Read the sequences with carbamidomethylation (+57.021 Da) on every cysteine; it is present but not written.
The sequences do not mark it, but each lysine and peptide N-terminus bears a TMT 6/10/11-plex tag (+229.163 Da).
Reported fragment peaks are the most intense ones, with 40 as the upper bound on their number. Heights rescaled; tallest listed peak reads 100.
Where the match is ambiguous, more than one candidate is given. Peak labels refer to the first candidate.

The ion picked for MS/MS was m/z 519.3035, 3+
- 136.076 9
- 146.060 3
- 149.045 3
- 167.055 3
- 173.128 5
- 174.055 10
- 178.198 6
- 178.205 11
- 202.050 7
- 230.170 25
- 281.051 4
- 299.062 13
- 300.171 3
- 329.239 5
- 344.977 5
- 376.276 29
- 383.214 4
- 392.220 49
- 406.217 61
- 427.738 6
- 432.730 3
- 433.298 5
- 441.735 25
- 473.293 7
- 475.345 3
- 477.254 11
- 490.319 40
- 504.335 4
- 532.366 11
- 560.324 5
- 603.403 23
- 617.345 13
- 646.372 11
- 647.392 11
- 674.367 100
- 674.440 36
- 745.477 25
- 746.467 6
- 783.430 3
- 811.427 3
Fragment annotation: y1 +K (376.276), y2 +N (490.319), y3 +I (603.403), y4 +A (674.440), y5 +A (745.477), b1 +V (329.239), b3 +SG (473.293), b4 +S (560.324), b5 +G (617.345), b6 +G (674.367), b7 +H (811.427), b7(2+) (406.217), b8(2+) +A (441.735), b9(2+) +A (477.254), b8-H2O(2+) (432.730), a6 (646.372), a7 (783.430), cleaved tag (230.170)
Top hit: VSGSGGHAAINK
ID confidence: confident, 99%
Molecular formula: C61[13C]8H116N18[15N]2O20 | Precursor mass error: +0.2 ppm | Residues the ladder does not order: S2-G3

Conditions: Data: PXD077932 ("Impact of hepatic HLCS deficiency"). The sample analysed here came from Mus musculus. The sample: run type: fraction series; material: liver; genotype: Hlcs floxed; time: 24 h fasted; tmt mix: eGFP-injected control and iCre-injected Hlcs liver knockout; fraction: 4. For digestion, trypsin was used. The measurements used Orbitrap Fusion Lumos as the mass spectrometer and HCD for fragmentation.